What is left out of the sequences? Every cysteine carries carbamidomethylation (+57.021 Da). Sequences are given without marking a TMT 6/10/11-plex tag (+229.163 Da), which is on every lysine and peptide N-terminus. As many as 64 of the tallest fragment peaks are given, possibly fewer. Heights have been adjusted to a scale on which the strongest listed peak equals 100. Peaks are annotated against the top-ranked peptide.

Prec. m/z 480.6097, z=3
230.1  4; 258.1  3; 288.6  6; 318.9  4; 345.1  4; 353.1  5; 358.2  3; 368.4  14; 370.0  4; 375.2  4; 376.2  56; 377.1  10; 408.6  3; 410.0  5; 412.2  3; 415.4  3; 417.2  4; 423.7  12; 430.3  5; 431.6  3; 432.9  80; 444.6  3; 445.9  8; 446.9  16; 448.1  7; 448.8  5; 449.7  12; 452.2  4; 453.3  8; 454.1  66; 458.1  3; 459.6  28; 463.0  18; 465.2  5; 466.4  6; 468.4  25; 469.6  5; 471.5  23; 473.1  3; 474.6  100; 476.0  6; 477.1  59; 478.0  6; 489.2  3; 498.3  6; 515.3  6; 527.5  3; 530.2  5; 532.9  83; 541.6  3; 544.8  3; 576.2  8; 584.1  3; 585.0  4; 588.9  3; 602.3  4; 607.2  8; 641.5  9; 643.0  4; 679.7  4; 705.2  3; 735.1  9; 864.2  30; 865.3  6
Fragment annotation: b1 = 345.1, y4++ = 353.1, b4++ = 368.4, y1 = 376.2, y1 iso1 = 377.1, y5++ = 417.2, b5-H2O++ = 423.7, b5++ = 432.9, precursor-H2O+++ = 474.6, y2 = 477.1, y2 iso1 = 478.0, b7++ = 532.9, y3 = 576.2, b3 = 607.2, y4 = 705.2, b4 = 735.1, b5 = 864.2, b5 iso1 = 865.3
What it could be: {"DYVQEVTK": "99%"}
Mods: only the fixed ones | Molecular formula: C59[13C]8H108N12[15N]2O20 | Error: -0.0 ppm | Intensity explained: 58% | Bonds covered: 6 of 7 | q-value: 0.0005 | From protein: Phosducin-like protein 3 (Pdcl3, Q8BVF2) | Protein positions: 102-109 | Taxon: Mus musculus | Precursor neutral mass: 1438.807 Da | Order taken from the database: Y2-V3

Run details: Origin (species): Mus musculus. The protease used was trypsin. Fragmentation was carried out by CID. Expect fragment mass errors of up to 0.5 m/z.